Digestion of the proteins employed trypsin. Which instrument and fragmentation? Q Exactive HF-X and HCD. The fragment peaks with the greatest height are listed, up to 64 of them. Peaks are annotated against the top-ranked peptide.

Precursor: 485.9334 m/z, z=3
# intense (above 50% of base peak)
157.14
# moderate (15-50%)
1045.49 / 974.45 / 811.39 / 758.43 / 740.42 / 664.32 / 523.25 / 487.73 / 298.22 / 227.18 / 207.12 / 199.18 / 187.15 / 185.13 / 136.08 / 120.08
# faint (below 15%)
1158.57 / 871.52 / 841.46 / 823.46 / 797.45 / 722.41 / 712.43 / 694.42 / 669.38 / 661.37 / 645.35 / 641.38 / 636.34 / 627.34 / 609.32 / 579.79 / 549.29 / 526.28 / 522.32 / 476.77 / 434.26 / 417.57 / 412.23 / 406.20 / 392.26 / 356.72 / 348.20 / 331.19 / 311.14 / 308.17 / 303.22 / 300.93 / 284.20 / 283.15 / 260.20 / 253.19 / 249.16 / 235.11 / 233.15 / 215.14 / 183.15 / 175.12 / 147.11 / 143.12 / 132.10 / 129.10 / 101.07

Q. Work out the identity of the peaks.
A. 175.12 -> y1, 303.22 -> y2, 434.26 -> y3, 549.29 -> y4, 664.32 -> y5, 811.39 -> y6, 406.20 -> y6 2+, 974.45 -> y7, 487.73 -> y7 2+, 1045.49 -> y8, 523.25 -> y8 2+, 1158.57 -> y9, 579.79 -> y9 2+, 636.34 -> y10 2+, 185.13 -> b2, 298.22 -> b3, 157.14 -> a2, 199.18 -> internal IL-CO, 207.12 -> internal AY-CO, 227.18 -> internal IL, 235.11 -> internal AY, 283.15 -> internal YF-CO, 311.14 -> internal YF, 348.20 -> internal LAY, 120.08 -> imm F, 136.08 -> imm Y

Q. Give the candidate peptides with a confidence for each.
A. AILLAYFDDMKR 0.99

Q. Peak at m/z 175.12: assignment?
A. The identity of the m/z 175.12 peak is y1: the last residue (R), charge 1+.

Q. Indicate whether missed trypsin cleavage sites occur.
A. 1 (after K11).